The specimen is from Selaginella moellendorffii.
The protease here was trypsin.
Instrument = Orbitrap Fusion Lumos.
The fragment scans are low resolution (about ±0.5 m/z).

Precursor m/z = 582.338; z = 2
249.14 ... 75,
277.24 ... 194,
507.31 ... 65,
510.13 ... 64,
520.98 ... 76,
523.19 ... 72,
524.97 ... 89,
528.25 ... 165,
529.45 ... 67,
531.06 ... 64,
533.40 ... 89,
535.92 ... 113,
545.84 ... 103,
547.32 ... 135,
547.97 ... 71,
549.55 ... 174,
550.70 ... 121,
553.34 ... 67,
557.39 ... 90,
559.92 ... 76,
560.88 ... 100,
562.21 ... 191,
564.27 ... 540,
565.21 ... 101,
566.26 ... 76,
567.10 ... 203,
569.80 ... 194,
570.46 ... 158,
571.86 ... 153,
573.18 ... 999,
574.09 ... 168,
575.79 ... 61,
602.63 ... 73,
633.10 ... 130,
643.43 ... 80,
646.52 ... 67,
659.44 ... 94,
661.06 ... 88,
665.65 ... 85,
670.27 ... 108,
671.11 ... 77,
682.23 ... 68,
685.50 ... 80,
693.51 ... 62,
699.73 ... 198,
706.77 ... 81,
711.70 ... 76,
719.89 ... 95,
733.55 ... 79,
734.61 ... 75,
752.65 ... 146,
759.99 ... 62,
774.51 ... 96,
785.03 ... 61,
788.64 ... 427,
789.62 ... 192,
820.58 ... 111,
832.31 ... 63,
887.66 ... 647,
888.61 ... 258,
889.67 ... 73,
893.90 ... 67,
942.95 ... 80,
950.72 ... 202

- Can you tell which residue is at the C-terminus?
  Lysine, written K.

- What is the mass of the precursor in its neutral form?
  1162.661 Da, from (m/z − 1.00728) × 2.

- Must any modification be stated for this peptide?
  No.

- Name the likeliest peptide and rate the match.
  YLVGEVISVGK
Assignment confidence: 98%

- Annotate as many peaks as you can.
  p-H2O++ 573.18
y9 887.66
y8 788.64
y9 isotope 888.61
b2 277.24
y8 isotope 789.62
b5 562.21
b7 774.51
b6-H2O 643.43
a2 249.14
y6 602.63

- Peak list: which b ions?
  b2, b5 and b7.

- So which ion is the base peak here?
  The peak at m/z 573.18 comes from p-H2O++, that is, the whole peptide after loss of water.

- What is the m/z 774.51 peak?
  The ion observed at m/z 774.51 is b7. It represents the first 7 residues (YLVGEVI), charge 1+.